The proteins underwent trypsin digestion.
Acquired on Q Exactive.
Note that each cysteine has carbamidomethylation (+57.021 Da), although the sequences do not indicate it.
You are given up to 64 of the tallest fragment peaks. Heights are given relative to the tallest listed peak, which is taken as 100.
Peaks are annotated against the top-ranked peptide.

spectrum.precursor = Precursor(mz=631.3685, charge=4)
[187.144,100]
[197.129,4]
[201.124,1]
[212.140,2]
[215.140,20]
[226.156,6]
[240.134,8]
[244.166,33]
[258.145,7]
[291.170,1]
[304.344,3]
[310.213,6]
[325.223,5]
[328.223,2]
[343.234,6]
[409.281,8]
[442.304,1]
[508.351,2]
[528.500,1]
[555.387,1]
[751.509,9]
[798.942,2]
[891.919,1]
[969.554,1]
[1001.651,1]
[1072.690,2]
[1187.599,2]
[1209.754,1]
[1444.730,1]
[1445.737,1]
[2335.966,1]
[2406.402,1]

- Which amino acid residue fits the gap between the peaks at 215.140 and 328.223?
  With a residue mass of 113.084, leucine or isoleucine (L/I) matches the gap of 113.083.

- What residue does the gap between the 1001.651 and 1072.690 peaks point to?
  Gap: 71.039 | Match: alanine (A) | Residue mass: 71.037

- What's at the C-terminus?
  K = lysine.

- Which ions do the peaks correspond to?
  y2 +PK (244.166); y3 +V (343.234); y4 +V (442.304); y5 +L (555.387); y7 +PV (751.509); y9 +HI (1001.651); y10 +A (1072.690); y11 +H (1209.754); y17(2+) (969.554); b2 +TI (215.140); b3 +L (328.223); y2-H2O (226.156); y3-H2O (325.223); b2-H2O (197.129); b3-H2O (310.213); a2 (187.144); internal SI (201.124); internal LGS-H2O (240.134); internal LGS (258.145); internal PVLV (409.281); internal PVLVV (508.351)

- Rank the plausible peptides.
  TILGSISDYIIHHAHIPVLVVPK
Confidence: 0.99

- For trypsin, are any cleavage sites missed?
  No.

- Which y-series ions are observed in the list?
  y2, y3, y4, y5, y7, y9, y10, y11 and y17.

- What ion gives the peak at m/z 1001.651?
  The peak at m/z 1001.651 is y9: the last 9 residues (HIPVLVVPK), charge 1+.